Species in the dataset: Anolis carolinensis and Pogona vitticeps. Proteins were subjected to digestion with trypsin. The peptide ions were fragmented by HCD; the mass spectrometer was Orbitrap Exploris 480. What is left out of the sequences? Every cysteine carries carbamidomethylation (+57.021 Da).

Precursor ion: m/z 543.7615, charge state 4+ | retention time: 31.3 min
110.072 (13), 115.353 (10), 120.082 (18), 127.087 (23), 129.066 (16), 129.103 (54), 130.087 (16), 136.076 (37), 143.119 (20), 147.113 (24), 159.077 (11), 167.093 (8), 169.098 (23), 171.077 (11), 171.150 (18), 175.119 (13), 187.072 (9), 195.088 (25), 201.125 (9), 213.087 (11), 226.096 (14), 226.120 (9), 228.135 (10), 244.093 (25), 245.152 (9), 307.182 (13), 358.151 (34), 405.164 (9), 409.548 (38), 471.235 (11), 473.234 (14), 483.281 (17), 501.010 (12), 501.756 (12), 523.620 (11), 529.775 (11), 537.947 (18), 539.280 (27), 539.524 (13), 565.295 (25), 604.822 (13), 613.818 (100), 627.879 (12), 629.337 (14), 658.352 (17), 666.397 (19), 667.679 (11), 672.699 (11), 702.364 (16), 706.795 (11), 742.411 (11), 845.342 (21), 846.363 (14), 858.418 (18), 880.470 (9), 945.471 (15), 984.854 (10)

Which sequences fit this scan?
GHYIGSDDTPALSHAREMSK
Probability correct: 99%

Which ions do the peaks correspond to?
y_1+ (147.113), y_7+ (858.418), y_8++ (473.234), y_9++ (529.775), y_10++ (565.295), y_11++ (613.818), y_11+++ (409.548), b_2+ (195.088), b_3+ (358.151), b_4+ (471.235), b_8+ (845.342), y_1-H2O+ (129.103), y_1-NH3+ (130.087), a_2+ (167.093), int(PA) (169.098), int(LS) (201.125), imm(H) (110.072), imm(Y) (136.076)

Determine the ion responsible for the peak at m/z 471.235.
That's b_4+ at m/z 471.235, in other words the first 4 residues (GHYI), charge 1+.

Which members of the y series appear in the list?
y1, y7, y8, y9, y10 and y11.

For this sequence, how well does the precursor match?
The deviation from the calculated m/z of 543.7589 is +4.7 ppm.

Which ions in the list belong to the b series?
b2, b3, b4 and b8.